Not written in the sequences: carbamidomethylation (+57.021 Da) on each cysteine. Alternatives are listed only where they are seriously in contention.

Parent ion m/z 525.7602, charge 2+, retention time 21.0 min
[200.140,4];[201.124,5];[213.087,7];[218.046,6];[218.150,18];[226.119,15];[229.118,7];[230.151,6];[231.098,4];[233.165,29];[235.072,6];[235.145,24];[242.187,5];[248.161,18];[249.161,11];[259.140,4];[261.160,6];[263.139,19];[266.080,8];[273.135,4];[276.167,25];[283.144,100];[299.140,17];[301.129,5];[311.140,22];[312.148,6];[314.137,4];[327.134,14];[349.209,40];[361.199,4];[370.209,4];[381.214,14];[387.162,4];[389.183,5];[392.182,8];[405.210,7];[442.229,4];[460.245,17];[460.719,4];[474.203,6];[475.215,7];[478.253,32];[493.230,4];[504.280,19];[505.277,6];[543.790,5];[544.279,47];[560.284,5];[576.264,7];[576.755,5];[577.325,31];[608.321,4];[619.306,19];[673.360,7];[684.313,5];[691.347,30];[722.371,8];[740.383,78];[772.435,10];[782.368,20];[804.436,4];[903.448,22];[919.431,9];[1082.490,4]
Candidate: FYYVETTK
Match confidence: near certain
Also possible: none in contention
Modifications: none
Formula: C51H71N9O15
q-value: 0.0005
Peak annotations:
248.161	y2+
349.209	y3+
478.253	y4+
577.325	y5+
740.383	y6+
903.448	y7+
311.140	b2+
474.203	b3+
230.151	y2-H2O+
460.245	y4-H2O+
722.371	y6-H2O+
283.144	a2+
201.124	VE-CO internal
213.087	ET-H2O internal
229.118	VE internal
231.098	ET internal
235.145	YV-CO internal
263.139	YV internal
299.140	YY-CO internal
327.134	YY internal
392.182	YVE internal
493.230	YVET internal

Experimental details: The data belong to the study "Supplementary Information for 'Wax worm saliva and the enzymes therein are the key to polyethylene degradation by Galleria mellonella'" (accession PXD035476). The sample originates from Galleria mellonella. Saliva diluted in Tris-Cl/NaCl/DTT/glycerol buffer; tryptic peptides separated on Easy-nLC 1000 with PepMap C18 (15 cm), 60 min gradient; Q Exactive HF, data-dependent top-15 HCD, positive mode; Sequest/Proteome Discoverer search. Sample details: material: saliva; time: larva; medium: beeswax. Digestion was done with trypsin. The data come from Q Exactive HF.